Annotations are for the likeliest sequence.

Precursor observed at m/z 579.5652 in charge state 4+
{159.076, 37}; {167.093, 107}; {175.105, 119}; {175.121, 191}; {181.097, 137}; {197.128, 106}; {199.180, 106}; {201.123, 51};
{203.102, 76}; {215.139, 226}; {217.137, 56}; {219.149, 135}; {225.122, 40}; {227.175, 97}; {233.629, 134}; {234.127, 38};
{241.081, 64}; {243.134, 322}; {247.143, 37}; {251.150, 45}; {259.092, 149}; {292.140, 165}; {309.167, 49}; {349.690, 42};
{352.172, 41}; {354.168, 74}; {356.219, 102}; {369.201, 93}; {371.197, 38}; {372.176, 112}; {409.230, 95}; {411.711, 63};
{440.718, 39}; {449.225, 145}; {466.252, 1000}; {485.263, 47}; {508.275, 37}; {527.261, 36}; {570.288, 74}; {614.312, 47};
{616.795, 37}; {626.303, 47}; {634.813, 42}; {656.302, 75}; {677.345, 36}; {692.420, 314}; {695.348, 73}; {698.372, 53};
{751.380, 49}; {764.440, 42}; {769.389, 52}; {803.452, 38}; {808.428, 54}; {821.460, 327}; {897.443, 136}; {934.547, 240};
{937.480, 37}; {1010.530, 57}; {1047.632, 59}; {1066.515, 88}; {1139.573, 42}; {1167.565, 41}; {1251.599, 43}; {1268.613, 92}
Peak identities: 175.12 [y1]; 369.20 [y2]; 466.25 [y3]; 233.63 [y3^2]; 692.42 [y5]; 821.46 [y6]; 934.55 [y7]; 1047.63 [y8]; 203.10 [b2]; 656.30 [b6]; 769.39 [b7]; 897.44 [b8]; 449.23 [b8^2]; 1010.53 [b9]; 1139.57 [b10]; 570.29 [b10^2]; 1268.61 [b11]; 634.81 [b11^2]; 352.17 [y2-NH3]; 803.45 [y6-H2O]; 751.38 [b7-H2O]; 440.72 [b8-NH3^2]; 1251.60 [b11-NH3]; 626.30 [b11-NH3^2]; 175.11 [a2]; 197.13 [internal-TL-H2O]; 199.18 [internal-IL-CO]; 215.14 [internal-TL]; 225.12 [internal-IE-H2O]; 227.18 [internal-IL]; 241.08 [internal-EE-H2O]; 243.13 [internal-IE]; 259.09 [internal-EE]; 292.14 [internal-PH[Carbamidomethyl]]; 354.17 [internal-IEE-H2O]; 356.22 [internal-EIL]; 372.18 [internal-IEE]; 485.26 [internal-IEEI]
Suggested sequence: TTNTHTLQIEEILELLPH[Carbamidomethyl]R
ID confidence: 0.90
Alternative assignments: none
Mods: carbamidomethylation on H18 | Calculated monoisotopic mass: 2314.2281 Da | Backbone bonds with an ion: 13 of 18 | Protein match: 3-hydroxyacyl-[acyl-carrier-protein] dehydratase FabZ (fabZ, P0A6Q8) | Protein's organism: Escherichia coli | Observed mass: 2314.232 Da

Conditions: Organism: Escherichia coli. Peptides were produced with trypsin as the protease. Run on Q Exactive, fragmented with HCD.